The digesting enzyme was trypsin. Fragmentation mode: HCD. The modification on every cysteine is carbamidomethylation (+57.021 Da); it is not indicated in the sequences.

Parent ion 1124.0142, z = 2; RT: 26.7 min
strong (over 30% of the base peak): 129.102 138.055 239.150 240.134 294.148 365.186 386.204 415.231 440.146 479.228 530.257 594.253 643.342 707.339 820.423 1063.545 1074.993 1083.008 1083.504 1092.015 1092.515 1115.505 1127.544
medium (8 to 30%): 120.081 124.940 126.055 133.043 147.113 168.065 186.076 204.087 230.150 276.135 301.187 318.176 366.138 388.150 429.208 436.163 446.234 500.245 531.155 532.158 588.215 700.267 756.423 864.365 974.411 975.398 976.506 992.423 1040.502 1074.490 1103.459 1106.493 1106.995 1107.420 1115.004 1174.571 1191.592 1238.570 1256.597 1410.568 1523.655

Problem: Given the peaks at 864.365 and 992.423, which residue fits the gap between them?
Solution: The residue mass of glutamine (Q) is 128.059, which matches the gap of 128.058.

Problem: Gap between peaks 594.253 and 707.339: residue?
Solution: The peaks are 113.086 apart, matching leucine or isoleucine (L/I) with residue mass 113.084.

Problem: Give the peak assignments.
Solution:
* 147.113 = y1
* 294.148 = y2
* 365.186 = y3
* 479.228 = y4
* 594.253 = y5
* 707.339 = y6
* 820.423 = y7
* 1040.502 = y9
* 1127.544 = y10
* 386.204 = b3
* 500.245 = b4
* 864.365 = b7
* 992.423 = b8
* 129.102 = y1-H2O
* 230.150 = y2-CH4SO
* 301.187 = y3-CH4SO
* 415.231 = y4-CH4SO
* 530.257 = y5-CH4SO
* 643.342 = y6-CH4SO
* 756.423 = y7-CH4SO
* 976.506 = y9-CH4SO
* 1063.545 = y10-CH4SO
* 1238.570 = y11-NH3
* 239.150 = b2-H2O
* 240.134 = b2-NH3
* 700.267 = b6-NH3
* 974.411 = b8-H2O
* 975.398 = b8-NH3
* 1103.459 = b9-NH3
* 1410.568 = b12-NH3
* 1523.655 = b13-NH3
* 1092.015 = precursor-CH4SO++
* 1115.004 = precursor-H2O++
* 1115.505 = precursor-NH3++
* 429.208 = int KENG
* 436.163 = int CFQ
* 120.081 = imm F
* 133.043 = imm C(cam)
* 1092.515 = precursor-CH4SO++ isotope

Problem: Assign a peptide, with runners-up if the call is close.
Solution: QKENGCFQQSGYLLN[Deamidated]NAM[Oxidation]K
Match confidence: 98%
Other possibilities: -

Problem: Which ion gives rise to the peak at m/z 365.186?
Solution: The signal at m/z 365.186 corresponds to y3, namely the last 3 residues (AMK), charge 1+.

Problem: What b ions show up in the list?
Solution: b3, b4, b7 and b8.